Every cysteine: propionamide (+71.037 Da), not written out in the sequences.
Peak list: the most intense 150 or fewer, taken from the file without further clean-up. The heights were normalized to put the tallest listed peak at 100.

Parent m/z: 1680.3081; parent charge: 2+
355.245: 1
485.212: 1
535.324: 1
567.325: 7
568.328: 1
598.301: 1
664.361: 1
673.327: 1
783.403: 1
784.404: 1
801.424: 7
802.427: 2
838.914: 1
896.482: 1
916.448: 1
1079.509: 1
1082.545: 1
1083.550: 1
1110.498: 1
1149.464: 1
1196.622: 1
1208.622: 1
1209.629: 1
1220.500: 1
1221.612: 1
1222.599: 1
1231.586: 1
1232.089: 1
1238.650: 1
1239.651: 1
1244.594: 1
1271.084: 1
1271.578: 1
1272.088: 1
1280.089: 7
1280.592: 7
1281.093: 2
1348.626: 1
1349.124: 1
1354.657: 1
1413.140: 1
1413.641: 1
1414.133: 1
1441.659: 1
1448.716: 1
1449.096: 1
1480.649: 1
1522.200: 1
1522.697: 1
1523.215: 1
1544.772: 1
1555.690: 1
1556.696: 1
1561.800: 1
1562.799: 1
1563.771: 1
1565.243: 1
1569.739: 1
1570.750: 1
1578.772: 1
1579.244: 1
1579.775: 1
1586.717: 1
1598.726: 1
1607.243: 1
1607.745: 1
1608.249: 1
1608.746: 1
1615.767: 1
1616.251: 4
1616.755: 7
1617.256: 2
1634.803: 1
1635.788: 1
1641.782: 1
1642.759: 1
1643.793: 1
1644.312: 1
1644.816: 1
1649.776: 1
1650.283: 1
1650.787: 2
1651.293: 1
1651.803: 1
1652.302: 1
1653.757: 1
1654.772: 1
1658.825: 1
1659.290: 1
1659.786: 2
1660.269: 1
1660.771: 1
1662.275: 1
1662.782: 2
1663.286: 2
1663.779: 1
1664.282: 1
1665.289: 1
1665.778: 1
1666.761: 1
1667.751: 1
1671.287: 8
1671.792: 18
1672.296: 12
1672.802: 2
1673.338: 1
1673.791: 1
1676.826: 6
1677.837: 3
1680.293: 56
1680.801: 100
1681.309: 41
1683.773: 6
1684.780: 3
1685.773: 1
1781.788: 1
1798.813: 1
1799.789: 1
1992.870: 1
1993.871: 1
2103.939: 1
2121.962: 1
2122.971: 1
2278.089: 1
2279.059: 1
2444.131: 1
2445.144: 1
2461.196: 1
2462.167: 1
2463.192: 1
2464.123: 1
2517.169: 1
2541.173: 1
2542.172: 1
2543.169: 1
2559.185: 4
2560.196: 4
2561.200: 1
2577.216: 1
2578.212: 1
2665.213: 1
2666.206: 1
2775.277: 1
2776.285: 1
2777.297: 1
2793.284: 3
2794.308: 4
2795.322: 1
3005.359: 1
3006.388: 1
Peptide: VVRPDSELGERPPEDNQSFQYDHEAFLGK - high
Calculated mass: 3358.5854 Da
Mass error: +4.8 ppm
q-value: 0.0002
Species: Homo sapiens
Neutral mass: 3358.602 Da
Identified fragments: y5 = 535.32; y6 = 664.36; y7 = 801.42; y8 = 916.45; y9 = 1079.51; y11 = 1354.66; y12 = 1441.66; y13 = 1569.74; y14 = 1683.77; y15 = 1798.81; y18 = 2121.96; y19 = 2278.09; y21 = 2464.12; y22 = 2577.22; y24 = 2793.28; y26 = 3005.36; b3 = 355.25; b5 = 567.33; b7 = 783.40; b8 = 896.48; b10 = 1082.55; b11 = 1238.65; b14 = 1561.80; b15 = 1676.83; b15 2+ = 838.91; b21 = 2444.13; b21 2+ = 1222.60; b22 = 2559.19; b22 2+ = 1280.09; b23 2+ = 1348.63; b24 2+ = 1413.14; b26 2+ = 1522.20; b28 2+ = 1607.24; y14-H2O = 1665.78; y14-NH3 = 1666.76; y15-NH3 = 1781.79; y18-H2O = 2103.94; y24-H2O = 2775.28; b11-NH3 = 1221.61; b14-NH3 = 1544.77; b15-H2O = 1658.83; b15-NH3 = 1659.79; b22-H2O = 2541.17; b22-H2O 2+ = 1271.08; b22-NH3 2+ = 1271.58; b28-NH3 2+ = 1598.73; precursor-H2O 2+ = 1671.29; precursor 2+ = 1680.29; int. HEAF = 485.21; b5 isotope = 568.33; b7 isotope = 784.40; y7 isotope = 802.43; b10 isotope = 1083.55; b11 isotope = 1239.65; b22-NH3 2+ isotope = 1272.09; b22 2+ isotope = 1280.59; b22 2+ 2nd isotope = 1281.09; b23 2+ isotope = 1349.12; b24 2+ isotope = 1413.64; b24 2+ 2nd isotope = 1414.13; b26 2+ isotope = 1522.70; b14 isotope = 1562.80; y13 isotope = 1570.75; b28 2+ isotope = 1607.75; b28 2+ 2nd isotope = 1608.25; b28 2+ 3rd isotope = 1608.75; y14-NH3 isotope = 1667.75; precursor-H2O 2+ isotope = 1671.79; precursor-H2O 2+ 2nd isotope = 1672.30; precursor-H2O 2+ 3rd isotope = 1672.80; b15 isotope = 1677.84; precursor 2+ isotope = 1680.80; precursor 2+ 2nd isotope = 1681.31; y14 isotope = 1684.78; y14 2nd isotope = 1685.77; y18 isotope = 2122.97; b21 isotope = 2445.14; b22-H2O isotope = 2542.17; b22-H2O 2nd isotope = 2543.17; b22 isotope = 2560.20; b22 2nd isotope = 2561.20; y22 isotope = 2578.21; y24-H2O isotope = 2776.29; y24-H2O 2nd isotope = 2777.30; y24 isotope = 2794.31; y24 2nd isotope = 2795.32

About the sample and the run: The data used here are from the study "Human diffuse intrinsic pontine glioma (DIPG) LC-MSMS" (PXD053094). The sample was obtained from Homo sapiens. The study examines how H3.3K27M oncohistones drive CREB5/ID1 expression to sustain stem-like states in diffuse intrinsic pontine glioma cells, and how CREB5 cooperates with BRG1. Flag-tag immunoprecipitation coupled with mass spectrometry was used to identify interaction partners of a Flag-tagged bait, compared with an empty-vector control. Conditions of this sample: material: anti-Flag immunoprecipitate from whole-cell lysate; extract: Flag affinity pull-down, SDS-PAGE gel bands. Digest: trypsin. Spectra from Q Exactive HF, fragmentation method HCD.